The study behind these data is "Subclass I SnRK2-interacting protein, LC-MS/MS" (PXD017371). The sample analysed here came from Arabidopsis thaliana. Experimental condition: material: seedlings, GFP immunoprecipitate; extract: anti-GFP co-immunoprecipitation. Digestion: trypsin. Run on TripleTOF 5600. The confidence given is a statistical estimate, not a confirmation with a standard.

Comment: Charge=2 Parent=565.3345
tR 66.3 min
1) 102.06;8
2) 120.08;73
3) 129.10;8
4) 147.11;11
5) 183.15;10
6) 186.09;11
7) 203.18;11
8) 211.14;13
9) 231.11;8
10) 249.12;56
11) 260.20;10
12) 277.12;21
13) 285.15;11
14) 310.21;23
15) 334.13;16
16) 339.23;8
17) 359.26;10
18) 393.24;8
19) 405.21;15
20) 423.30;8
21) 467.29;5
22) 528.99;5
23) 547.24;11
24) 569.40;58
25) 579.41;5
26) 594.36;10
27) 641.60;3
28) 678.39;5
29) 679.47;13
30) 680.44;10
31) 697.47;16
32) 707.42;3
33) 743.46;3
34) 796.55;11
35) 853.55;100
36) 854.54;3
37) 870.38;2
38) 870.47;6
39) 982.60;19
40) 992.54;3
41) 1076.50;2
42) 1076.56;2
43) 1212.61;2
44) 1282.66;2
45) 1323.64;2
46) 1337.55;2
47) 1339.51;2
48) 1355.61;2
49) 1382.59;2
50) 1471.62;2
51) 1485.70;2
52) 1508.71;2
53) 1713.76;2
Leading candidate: FEGVQPLVLK, 99%
Chemical formula: C54H88N12O14
Precursor error: +0.1 ppm
Bonds covered: 7 of 9
Measured neutral mass: 1128.654 Da
Ions assigned:
102.06 → immonium E
120.08 → immonium F
129.10 → y1-H2O
147.11 → y1
183.15 → internal PL-CO
211.14 → internal PL
249.12 → a2
260.20 → y2
277.12 → b2
285.15 → internal GVQ
310.21 → internal PLV
359.26 → y3
569.40 → y5
680.44 → y6-NH3
697.47 → y6
853.55 → y8
870.47 → b8
982.60 → y9